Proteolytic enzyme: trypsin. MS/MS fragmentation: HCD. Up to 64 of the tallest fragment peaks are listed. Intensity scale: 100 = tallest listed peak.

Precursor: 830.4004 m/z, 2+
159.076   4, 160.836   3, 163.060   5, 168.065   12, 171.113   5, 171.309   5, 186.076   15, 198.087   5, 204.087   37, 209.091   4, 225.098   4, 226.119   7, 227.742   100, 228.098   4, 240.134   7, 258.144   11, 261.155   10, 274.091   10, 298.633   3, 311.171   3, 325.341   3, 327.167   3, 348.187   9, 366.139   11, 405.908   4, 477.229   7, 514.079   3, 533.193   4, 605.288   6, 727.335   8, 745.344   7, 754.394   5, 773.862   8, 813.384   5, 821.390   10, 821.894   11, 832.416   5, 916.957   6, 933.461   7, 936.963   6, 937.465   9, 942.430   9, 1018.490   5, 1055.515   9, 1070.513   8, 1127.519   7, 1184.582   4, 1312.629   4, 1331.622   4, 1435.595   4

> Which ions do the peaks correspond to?
261.155 [y2 +NK]; 348.187 [y3 +S]; 477.229 [y4 +E]; 605.288 [y5 +Q]; 832.416 [y7 +NI]; 933.461 [y8 +T]; 1070.513 [y9 +H]; 1331.622 [y12 +SSS]; 745.344 [y14^2+ +SA]; 773.862 [y15^2+ +G]; 171.113 [b2 +LG]; 258.144 [b3 +S]; 727.335 [b8]; 942.430 [b10 +TN]; 1055.515 [b11 +I]; 240.134 [b3-H2O]; 311.171 [b4-H2O]; 821.390 [precursor-H2O^2+]; 821.894 [precursor-NH3^2+]

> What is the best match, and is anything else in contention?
{"LGSASSSHTNIQESNK": "99%"}